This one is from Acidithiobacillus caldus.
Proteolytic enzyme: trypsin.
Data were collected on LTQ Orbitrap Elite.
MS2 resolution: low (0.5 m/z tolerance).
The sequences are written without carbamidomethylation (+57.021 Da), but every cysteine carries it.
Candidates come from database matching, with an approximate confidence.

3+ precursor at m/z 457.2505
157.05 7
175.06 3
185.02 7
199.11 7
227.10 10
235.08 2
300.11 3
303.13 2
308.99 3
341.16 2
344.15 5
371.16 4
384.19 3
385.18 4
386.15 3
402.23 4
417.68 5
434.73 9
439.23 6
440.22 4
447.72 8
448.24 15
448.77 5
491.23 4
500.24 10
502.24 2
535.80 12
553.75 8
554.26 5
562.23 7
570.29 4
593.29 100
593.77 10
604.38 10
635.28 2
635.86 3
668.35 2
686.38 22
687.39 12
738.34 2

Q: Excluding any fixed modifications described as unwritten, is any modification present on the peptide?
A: No modifications to list.

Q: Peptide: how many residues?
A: It has 13 residues.

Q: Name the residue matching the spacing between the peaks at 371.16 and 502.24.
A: The observed gap, 131.08, agrees with the residue mass of methionine (M), 131.04.

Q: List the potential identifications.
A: AIDAMVPVGRGQR
Conf.: near certain

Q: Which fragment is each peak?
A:
y1: 175.06
y2: 303.13
y7^2: 385.18
y8^2: 434.73
y9^2: 500.24
y10^2: 535.80
y11^2: 593.29
b2: 185.02
b3: 300.11
b4: 371.16
b5: 502.24